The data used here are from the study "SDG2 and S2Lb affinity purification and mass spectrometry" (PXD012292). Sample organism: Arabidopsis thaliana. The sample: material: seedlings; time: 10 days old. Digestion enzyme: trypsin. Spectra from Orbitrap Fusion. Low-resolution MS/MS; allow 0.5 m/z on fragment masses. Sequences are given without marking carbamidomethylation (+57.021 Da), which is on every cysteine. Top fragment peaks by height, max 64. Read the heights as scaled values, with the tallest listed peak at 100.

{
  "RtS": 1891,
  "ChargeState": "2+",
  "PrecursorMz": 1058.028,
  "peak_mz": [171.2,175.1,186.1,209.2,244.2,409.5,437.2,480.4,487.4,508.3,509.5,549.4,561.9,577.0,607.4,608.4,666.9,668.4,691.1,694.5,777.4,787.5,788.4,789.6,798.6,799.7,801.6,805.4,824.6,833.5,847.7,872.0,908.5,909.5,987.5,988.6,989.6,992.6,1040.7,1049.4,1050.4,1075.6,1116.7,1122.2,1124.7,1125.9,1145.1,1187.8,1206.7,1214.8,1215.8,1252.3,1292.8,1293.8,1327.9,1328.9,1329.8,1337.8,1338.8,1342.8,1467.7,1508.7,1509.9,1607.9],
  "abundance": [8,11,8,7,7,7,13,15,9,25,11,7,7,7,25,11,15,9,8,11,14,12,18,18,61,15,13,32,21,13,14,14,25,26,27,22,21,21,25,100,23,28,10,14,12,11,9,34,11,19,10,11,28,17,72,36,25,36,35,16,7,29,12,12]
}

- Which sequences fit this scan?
  VLSHAVSESDVSVHSTFASR (almost certain)

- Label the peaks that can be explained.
  y(1) 175.1; y(6) 668.4; y(7) 805.4; y(14) 1508.7; y(17) 2+ 908.5; b(4) 437.2; b(5) 508.3; b(6) 607.4; b(7) 694.5; b(11) 1124.7; y(2)-H2O 244.2; y(7)-NH3 788.4; y(4) or a(5) 480.4; y(12) or b(13)-H2O 1292.8; p-H2O 2+ 1049.4; b(5) isotope 509.5; b(6) isotope 608.4; y(14) isotope 1509.9

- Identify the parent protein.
  Glutamate decarboxylase 1 (GAD1, Q42521), residues 2 to 21; it is shared, with other genes numbering 1.

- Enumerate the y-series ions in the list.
  y1, y6, y7, y14 and y17.

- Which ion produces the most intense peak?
  m/z 1049.4 is identified as p-H2O 2+, representing the whole peptide after loss of water.